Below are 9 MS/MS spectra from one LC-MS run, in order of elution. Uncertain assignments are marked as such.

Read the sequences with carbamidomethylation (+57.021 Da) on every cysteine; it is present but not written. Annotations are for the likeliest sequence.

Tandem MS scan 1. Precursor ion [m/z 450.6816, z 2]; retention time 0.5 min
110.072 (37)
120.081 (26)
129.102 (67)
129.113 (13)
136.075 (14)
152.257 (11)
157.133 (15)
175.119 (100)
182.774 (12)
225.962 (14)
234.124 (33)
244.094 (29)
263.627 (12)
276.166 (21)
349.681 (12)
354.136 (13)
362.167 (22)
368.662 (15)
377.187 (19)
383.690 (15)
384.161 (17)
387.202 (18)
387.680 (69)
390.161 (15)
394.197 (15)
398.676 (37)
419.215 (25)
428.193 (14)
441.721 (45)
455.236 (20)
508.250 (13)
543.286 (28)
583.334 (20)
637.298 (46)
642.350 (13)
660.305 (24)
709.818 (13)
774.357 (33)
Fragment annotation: no assignments
Sequences that fit: not identified

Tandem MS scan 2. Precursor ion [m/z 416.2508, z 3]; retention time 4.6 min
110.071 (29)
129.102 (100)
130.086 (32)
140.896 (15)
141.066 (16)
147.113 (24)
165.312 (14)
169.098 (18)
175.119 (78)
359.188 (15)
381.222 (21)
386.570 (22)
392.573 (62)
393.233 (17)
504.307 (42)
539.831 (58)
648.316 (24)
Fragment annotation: no assignments
Sequences that fit: no peptide assigned

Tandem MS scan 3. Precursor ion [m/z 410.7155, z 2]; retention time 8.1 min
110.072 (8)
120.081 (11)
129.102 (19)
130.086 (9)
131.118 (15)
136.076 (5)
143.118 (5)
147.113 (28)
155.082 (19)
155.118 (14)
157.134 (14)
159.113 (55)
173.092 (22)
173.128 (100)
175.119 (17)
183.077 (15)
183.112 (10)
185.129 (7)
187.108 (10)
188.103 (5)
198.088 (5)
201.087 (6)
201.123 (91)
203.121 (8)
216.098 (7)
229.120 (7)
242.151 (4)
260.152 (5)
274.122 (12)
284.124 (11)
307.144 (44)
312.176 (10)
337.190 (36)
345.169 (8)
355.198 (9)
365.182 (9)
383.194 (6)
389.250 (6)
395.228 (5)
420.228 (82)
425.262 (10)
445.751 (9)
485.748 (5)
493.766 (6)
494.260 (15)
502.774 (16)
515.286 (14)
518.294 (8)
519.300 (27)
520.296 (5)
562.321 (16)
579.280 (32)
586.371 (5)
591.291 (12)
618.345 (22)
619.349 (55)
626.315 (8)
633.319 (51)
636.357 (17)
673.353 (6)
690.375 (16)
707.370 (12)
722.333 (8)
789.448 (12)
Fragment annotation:
ion	m/z
y1 +K	147.11
y2 +C	307.14
y3 +L	420.23
y4 +V	519.30
y4++	260.15
b2 +EA	201.09
y1-H2O	129.10
y1-NH3	130.09
y6-H2O++	337.19
b2-H2O	183.08
b3-H2O	284.12
b4-H2O	383.19
a2	173.09
Sequences that fit:
1) EATVLCK 0.85

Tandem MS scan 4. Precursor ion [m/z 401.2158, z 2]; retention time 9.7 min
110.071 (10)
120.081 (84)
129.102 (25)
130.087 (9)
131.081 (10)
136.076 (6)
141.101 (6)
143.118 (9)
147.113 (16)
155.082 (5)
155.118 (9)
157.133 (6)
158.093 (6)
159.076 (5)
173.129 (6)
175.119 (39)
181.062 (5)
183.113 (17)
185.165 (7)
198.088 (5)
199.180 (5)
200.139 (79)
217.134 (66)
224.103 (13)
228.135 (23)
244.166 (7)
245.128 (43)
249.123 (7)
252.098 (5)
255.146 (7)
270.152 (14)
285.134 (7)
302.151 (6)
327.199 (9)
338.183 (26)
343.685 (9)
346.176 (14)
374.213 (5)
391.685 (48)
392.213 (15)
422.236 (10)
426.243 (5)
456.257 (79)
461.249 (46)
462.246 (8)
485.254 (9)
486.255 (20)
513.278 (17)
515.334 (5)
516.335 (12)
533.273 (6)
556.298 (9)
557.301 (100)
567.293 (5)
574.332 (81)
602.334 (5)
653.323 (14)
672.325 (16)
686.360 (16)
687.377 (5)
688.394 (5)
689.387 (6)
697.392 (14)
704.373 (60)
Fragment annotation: no assignments
Sequences that fit: no reliable match

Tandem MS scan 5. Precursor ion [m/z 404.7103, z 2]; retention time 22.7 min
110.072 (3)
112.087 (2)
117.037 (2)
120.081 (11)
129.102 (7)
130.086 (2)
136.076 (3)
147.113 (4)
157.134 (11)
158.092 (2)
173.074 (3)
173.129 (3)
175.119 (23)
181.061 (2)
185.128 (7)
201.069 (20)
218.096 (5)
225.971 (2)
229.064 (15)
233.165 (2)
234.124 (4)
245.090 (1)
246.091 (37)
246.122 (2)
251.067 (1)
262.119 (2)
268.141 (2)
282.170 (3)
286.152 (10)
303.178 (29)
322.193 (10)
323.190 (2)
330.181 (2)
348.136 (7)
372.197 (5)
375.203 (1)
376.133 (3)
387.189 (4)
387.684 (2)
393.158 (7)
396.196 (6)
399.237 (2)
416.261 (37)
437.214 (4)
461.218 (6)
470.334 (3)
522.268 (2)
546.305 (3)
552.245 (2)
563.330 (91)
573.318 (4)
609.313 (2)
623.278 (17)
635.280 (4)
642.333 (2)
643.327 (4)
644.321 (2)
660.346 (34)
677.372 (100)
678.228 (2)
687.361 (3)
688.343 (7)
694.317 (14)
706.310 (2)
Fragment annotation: no assignments
Sequences that fit: not identified

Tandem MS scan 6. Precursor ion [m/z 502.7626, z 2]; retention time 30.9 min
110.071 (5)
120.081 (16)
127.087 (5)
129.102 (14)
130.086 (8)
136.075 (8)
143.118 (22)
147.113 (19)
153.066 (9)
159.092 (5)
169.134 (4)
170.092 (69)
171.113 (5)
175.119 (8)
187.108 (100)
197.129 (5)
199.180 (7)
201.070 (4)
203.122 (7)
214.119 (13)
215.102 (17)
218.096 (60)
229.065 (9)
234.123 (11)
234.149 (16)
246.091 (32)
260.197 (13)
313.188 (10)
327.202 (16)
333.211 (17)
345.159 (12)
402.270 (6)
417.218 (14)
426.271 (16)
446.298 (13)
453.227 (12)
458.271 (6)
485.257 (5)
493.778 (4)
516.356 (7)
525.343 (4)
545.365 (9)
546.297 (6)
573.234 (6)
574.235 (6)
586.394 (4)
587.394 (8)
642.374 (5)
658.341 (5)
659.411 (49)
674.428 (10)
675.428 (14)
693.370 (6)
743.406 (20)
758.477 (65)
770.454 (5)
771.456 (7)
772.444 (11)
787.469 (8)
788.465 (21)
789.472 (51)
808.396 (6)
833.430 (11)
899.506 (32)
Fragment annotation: no assignments
Sequences that fit: unassigned

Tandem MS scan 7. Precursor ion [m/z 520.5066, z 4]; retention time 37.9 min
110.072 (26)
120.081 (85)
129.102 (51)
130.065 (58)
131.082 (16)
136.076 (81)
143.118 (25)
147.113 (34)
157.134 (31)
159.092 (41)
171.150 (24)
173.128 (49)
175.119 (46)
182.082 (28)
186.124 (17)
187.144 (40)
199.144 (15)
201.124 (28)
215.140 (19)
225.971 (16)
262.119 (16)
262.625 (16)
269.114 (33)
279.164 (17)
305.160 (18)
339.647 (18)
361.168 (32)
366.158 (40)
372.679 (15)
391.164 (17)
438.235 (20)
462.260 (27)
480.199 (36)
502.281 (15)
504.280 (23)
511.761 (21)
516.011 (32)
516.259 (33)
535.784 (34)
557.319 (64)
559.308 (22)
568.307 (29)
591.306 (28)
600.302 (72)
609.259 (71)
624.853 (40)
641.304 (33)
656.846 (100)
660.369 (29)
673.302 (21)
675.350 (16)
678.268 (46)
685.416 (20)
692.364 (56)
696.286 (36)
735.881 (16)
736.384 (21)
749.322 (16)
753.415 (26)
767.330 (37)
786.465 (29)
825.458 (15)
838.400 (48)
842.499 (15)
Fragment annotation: no assignments
Sequences that fit: no reliable match

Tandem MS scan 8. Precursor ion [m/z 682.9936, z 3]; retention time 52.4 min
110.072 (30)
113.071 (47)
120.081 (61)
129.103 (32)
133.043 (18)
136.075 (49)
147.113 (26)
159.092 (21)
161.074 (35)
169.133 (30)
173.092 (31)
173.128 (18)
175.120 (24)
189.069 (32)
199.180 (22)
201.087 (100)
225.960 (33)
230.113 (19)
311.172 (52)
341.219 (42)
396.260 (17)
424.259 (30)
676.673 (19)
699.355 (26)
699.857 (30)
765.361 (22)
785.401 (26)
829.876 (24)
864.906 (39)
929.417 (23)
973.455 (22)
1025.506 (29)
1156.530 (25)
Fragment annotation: no assignments
Sequences that fit: no confident match

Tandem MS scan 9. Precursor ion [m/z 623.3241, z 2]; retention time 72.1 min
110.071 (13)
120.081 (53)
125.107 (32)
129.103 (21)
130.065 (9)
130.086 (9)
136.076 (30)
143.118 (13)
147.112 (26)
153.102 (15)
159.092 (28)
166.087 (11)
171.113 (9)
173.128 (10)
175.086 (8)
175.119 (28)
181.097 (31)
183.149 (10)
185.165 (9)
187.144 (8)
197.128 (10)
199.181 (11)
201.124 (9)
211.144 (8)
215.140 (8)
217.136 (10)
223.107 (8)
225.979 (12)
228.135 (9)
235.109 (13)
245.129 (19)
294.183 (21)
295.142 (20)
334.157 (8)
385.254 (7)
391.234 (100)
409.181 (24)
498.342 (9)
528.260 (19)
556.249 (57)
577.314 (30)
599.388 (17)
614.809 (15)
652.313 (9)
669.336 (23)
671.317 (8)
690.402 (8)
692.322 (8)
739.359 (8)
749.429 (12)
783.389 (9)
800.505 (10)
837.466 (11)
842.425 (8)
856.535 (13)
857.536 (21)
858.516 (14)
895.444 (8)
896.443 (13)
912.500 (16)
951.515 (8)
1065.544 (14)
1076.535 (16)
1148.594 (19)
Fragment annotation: no assignments
Sequences that fit: unknown
A peptide near this m/z would explain some peaks: LSHSWGLNLGSLTLPLR, charge 3, m/z 622.02; its peaks: y1 175.12, b2 201.12, y3 385.25, y4 498.34, y5 599.39, b8 895.44, b10 1065.54

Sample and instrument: Source species: Scophthalmus maximus. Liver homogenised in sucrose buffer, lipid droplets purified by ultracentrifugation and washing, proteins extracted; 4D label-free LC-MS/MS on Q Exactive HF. Recorded for this sample: material: liver lipid droplets; time: 48 hours post-injection; treatment: PBS injection (control). The proteins underwent trypsin digestion. Fragment spectra were generated by HCD and measured on Q Exactive HF.